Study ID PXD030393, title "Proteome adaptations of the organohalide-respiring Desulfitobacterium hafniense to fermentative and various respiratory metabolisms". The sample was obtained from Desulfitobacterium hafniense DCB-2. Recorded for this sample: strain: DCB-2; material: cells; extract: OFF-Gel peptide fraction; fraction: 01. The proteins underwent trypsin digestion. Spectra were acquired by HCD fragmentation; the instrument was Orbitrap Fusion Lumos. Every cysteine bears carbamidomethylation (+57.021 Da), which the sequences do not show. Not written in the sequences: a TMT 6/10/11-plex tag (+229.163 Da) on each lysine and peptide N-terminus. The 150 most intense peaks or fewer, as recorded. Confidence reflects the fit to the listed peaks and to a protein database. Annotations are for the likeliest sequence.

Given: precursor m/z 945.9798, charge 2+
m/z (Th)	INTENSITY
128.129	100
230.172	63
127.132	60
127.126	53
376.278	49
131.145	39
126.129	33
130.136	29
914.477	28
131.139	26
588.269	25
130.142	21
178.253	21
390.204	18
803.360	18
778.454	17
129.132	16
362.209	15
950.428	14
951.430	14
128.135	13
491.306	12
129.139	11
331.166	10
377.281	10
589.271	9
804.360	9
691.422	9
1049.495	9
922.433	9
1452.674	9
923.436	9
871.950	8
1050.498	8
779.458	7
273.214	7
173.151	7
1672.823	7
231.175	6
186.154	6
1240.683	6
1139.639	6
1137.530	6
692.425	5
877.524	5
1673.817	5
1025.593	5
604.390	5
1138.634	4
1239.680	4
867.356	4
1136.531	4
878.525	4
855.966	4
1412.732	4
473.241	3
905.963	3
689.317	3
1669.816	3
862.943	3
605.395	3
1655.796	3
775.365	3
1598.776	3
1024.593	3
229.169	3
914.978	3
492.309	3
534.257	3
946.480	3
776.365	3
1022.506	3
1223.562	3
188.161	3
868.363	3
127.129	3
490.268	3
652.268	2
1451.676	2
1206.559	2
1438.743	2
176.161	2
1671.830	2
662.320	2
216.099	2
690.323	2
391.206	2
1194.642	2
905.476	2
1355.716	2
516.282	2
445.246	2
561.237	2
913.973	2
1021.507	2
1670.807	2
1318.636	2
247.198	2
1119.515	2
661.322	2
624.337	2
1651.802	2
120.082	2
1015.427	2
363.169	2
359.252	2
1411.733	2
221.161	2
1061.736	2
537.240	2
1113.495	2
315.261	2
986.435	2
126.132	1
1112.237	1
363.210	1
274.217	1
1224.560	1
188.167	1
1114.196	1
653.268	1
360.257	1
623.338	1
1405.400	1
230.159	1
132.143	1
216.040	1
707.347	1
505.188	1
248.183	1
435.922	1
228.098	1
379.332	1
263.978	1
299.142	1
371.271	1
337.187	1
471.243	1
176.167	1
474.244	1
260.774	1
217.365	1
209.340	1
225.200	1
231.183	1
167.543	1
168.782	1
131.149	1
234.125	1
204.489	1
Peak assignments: 376.278 -> y1+ +K, 491.306 -> y2+ +D, 604.390 -> y3+ +I, 691.422 -> y4+ +S, 778.454 -> y5+ +S, 877.524 -> y6+ +V, 1024.593 -> y7+ +F, 1138.634 -> y8+ +N, 1239.680 -> y9+ +T, 390.204 -> b1+ +C, 537.240 -> b2+ +M(+15.99), 652.268 -> b3+ +D, 867.356 -> b5+ +TN, 1113.495 -> b7+ +FV, 359.252 -> y1-NH3+, 473.241 -> b2-CH4SO+, 588.269 -> b3-CH4SO+, 689.317 -> b4-CH4SO+, 803.360 -> b5-CH4SO+, 950.428 -> b6-CH4SO+, 1049.495 -> b7-CH4SO+, 1136.531 -> b8-CH4SO+, 1223.562 -> b9-CH4SO+, 1451.676 -> b11-CH4SO+, 362.209 -> a1+, 913.973 -> precursor-CH4SO++, 363.169 -> int(TNF), 120.082 -> F immonium, 230.172 -> whole tag, 126.129 -> reporter, 126.132 -> reporter, 127.126 -> reporter, 127.129 -> reporter, 127.132 -> reporter, 128.129 -> reporter, 128.135 -> reporter, 129.132 -> reporter, 129.139 -> reporter, 130.136 -> reporter, 130.142 -> reporter, 131.139 -> reporter, 131.145 -> reporter, 131.149 -> reporter, 132.143 -> reporter isotope, 231.175 -> whole tag isotope, 363.210 -> a1+ isotope, 377.281 -> y1+ isotope, 391.206 -> b1+ isotope, 474.244 -> b2-CH4SO+ isotope, 492.309 -> y2+ isotope, 589.271 -> b3-CH4SO+ isotope, 605.395 -> y3+ isotope, 653.268 -> b3+ isotope, 690.323 -> b4-CH4SO+ isotope, 692.425 -> y4+ isotope, 779.458 -> y5+ isotope, 804.360 -> b5-CH4SO+ isotope, 868.363 -> b5+ isotope, 878.525 -> y6+ isotope, 951.430 -> b6-CH4SO+ isotope, 1050.498 -> b7-CH4SO+ isotope, 1139.639 -> y8+ isotope, 1224.560 -> b9-CH4SO+ isotope, 1240.683 -> y9+ isotope
Call: CM(+15.99)DTNFVSSIDK
Est. probability: 0.99
Monoisotopic mass: 1889.9269 Da | Precursor error: +9.6 ppm | Matched intensity: 75% | Backbone bonds with an ion: 11 of 11 | Organism: Desulfitobacterium hafniense | Order not shown by the fragments: none